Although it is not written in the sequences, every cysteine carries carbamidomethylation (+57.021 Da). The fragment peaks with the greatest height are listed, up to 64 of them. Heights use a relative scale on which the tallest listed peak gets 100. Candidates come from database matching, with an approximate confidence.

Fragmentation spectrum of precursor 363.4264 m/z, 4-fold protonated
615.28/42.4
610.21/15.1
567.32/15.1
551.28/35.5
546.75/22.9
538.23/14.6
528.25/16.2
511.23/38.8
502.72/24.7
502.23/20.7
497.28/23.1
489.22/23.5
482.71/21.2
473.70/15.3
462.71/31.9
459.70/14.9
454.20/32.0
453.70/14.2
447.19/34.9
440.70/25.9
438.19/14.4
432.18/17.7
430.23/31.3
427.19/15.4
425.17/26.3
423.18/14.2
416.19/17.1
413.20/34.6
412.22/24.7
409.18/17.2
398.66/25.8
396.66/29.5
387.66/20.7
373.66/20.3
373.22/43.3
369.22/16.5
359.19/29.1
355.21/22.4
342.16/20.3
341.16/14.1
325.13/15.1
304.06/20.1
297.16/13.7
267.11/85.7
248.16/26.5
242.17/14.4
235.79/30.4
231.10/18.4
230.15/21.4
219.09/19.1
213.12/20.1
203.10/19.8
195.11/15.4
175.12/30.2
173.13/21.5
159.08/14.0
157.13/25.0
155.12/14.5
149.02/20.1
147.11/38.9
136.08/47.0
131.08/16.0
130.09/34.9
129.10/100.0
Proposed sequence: KTEAPAAPAAQETK with a calcium ion in place of two protons (+37.947 Da) (unlocalised)
Reliability: probable
Protein match: Brain acid soluble protein 1 (BASP1, P80723)
Observed mass: 1449.676 Da
Fragment annotation: 147.11 [y_1]; 248.16 [y_2]; 427.19 [y_8 2+]; 462.71 [y_9 2+]; 511.23 [y_10 2+]; 546.75 [y_11 2+]; 230.15 [b_2]; 359.19 [b_3]; 430.23 [b_4]; 129.10 [y_1-H2O]; 130.09 [y_1-NH3]; 453.70 [y_9-H2O 2+]; 454.20 [y_9-NH3 2+]; 502.23 [y_10-H2O 2+]; 502.72 [y_10-NH3 2+]; 213.12 [b_2-NH3]; 342.16 [b_3-NH3]; 412.22 [b_4-H2O]; 413.20 [b_4-NH3]

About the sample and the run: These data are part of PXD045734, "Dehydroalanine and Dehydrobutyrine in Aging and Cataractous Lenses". Sample: Homo sapiens. Conditions of this sample: material: lens fiber cells; extract: urea-insoluble fraction. Peptides were generated by digestion with trypsin. Run on Q Exactive, fragmented with HCD.